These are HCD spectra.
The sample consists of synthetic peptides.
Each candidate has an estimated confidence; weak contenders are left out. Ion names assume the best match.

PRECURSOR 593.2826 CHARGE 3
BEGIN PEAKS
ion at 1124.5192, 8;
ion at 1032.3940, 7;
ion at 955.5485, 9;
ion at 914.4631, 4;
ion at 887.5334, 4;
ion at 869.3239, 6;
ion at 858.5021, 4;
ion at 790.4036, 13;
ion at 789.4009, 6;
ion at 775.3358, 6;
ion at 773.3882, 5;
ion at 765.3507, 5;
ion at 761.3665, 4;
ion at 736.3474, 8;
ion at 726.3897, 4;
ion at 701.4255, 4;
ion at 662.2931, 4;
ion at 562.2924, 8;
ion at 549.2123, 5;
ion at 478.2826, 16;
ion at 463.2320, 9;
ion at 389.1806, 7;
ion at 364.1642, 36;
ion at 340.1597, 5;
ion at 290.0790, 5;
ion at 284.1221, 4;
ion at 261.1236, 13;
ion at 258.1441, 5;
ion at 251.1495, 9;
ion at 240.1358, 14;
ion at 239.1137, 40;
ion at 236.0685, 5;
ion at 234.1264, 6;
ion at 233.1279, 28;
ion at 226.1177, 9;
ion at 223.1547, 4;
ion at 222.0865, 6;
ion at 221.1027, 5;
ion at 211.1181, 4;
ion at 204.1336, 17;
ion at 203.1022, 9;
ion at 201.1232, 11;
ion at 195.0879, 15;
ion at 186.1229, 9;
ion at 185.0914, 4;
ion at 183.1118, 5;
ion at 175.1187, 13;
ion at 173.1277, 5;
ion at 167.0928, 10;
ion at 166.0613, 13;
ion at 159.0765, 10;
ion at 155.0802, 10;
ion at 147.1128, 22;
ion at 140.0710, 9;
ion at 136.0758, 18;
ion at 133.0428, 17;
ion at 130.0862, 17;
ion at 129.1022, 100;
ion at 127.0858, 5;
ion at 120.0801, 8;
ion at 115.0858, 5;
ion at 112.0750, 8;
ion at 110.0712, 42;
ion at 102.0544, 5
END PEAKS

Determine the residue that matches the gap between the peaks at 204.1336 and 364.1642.
The gap is 160.0306, which matches cysteine (C) with carbamidomethylation, residue mass 160.0306.

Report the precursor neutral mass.
That works out to 1776.826 Da: (m/z − 1.00728) × 3.

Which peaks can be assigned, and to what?
* 102.0544 = imm E
* 110.0712 = imm H
* 129.1022 = y1-H2O
* 130.0862 = y1-NH3
* 133.0428 = imm C(cam)
* 136.0758 = imm Y
* 147.1128 = y1
* 186.1229 = y2-H2O
* 204.1336 = y2
* 211.1181 = a2
* 221.1027 = b2-H2O
* 239.1137 = b2
* 340.1597 = b3
* 364.1642 = y3
* 389.1806 = PYQ internal
* 463.2320 = y4
* 549.2123 = PYQC(cam) internal
* 662.2931 = PYQC(cam)I internal
* 736.3474 = y6
* 761.3665 = y13-H2O++
* 1124.5192 = y9

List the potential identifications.
1) THTGEKPYQC(cam)IVC(cam)GK | 99%

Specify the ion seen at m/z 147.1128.
m/z 147.1128 = y1; the last residue (K), charge 1+.

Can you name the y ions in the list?
y1, y2, y3, y4, y6 and y9.

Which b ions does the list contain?
b2 and b3.